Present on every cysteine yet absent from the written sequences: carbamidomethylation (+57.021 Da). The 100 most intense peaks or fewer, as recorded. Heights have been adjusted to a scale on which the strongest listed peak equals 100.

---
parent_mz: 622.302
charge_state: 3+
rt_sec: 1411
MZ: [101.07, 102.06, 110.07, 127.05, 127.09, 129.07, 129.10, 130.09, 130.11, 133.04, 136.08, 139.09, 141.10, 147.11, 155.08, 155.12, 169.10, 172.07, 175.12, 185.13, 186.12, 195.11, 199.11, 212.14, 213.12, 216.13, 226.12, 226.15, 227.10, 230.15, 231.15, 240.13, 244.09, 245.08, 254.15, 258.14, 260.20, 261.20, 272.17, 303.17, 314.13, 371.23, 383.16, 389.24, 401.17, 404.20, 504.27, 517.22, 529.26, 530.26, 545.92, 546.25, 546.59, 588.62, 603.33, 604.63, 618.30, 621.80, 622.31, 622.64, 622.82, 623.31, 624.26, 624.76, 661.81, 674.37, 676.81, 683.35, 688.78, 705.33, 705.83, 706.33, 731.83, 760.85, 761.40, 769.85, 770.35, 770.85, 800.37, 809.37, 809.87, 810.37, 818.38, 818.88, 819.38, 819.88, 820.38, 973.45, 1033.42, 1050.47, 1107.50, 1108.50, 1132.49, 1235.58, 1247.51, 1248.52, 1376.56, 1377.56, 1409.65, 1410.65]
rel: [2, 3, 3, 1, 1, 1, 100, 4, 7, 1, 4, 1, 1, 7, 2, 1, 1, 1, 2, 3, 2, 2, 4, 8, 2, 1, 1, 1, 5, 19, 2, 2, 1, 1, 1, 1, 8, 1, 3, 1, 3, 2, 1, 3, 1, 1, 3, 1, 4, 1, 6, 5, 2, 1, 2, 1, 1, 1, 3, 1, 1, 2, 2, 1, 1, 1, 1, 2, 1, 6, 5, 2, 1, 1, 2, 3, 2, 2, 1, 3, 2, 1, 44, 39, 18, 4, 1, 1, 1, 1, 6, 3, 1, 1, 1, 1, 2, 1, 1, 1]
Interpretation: TKPESSKGCESAVDELK (very high, 99%)
Calculated monoisotopic mass: 1863.8884 Da; Matched intensity: 85%; Taxon: Homo sapiens; Observed mass: 1863.884 Da
Fragment annotation:
ion	m/z
y1	147.11
y2	260.20
y3	389.24
y4	504.27
y5	603.33
y6	674.37
y7	761.40
y9	1050.47
y10	1107.50
y11	1235.58
y11^2	618.30
y12^2	661.81
y13	1409.65
y13^2	705.33
y14^2	769.85
y15^2	818.38
y15^3	545.92
y16^3	588.62
b2	230.15
y1-18	129.10
y1-17	130.09
y3-18	371.23
y14-18^2	760.85
y15-18^2	809.37
b2-18	212.14
b2-17	213.12
internal KG	186.12
internal PE-28	199.11
internal SK	216.13
internal KP	226.15
internal PE	227.10
internal SAV-18	240.13
internal DE	245.08
internal SAV	258.14
internal SSK	303.17
internal PES	314.13
internal PESS	401.17
internal PESSK	529.26
imm E	102.06
imm C(cam)	133.04
y1-18 isotope	130.11
b2 isotope	231.15
y2 isotope	261.20
internal PESSK isotope	530.26
y15^3 isotope	546.25
y15^3 2nd isotope	546.59
y13^2 isotope	705.83
y13^2 2nd isotope	706.33
y14^2 isotope	770.35
y14^2 2nd isotope	770.85
y15-18^2 isotope	809.87
y15-18^2 2nd isotope	810.37
y15^2 isotope	818.88
y15^2 2nd isotope	819.38
y15^2 3rd isotope	819.88
y10 isotope	1108.50
y13 isotope	1410.65

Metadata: Organism of origin: Homo sapiens. Experimental condition: method: strong cation exchange fractionation; extract: strong cation exchange peptide fraction; fraction: SCX fraction 4. Proteins were cut into peptides with trypsin. The fragmentation method was HCD.